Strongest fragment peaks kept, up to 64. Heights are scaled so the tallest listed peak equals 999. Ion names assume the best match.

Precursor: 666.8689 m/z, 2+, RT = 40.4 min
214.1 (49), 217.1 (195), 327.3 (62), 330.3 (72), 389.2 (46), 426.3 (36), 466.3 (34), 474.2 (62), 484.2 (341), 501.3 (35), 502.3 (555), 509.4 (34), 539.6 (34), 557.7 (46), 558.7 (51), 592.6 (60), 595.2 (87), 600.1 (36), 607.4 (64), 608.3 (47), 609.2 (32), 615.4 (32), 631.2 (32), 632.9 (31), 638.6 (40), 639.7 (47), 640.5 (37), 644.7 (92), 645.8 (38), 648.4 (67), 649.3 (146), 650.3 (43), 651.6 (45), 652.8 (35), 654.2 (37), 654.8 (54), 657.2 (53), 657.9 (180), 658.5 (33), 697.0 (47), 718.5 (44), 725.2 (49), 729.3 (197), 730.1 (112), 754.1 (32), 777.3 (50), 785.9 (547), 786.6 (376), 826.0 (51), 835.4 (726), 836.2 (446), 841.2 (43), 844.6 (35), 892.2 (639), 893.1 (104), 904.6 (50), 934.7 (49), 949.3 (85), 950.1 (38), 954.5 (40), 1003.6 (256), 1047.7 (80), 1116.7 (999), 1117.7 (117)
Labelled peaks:
217.1	y_2
330.3	y_3
615.4	y_6
934.7	y_8
1047.7	y_9
718.5	b_5
904.6	b_7
1003.6	b_8
502.3	b_8++
1116.7	b_9
657.9	p-H2O++
1117.7	b_9 13C
Peptide call: VWIYRGEVLPT [very high]
Matched intensity: 32% | Bonds covered: 6 of 10 | Protein match: Small ribosomal subunit protein uS3 (rpsC, P21465) | Residues: 199-209 | Species: Bacillus subtilis | Precursor neutral mass: 1331.723 Da | Stretches of unproven order: V1-W2, Y4-R5, G6-E7, P10-T11

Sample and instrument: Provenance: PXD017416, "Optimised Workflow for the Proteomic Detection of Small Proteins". Sample origin: Bacillus subtilis subsp. subtilis str. 168. The sample: strain: 168 trp+; material: cells (intracellular proteins); extract: Lys-C digest; method: LTQ Orbitrap Elite, CID. MS2 fragmentation method: CID. Fragment m/z values are accurate only to about 0.5.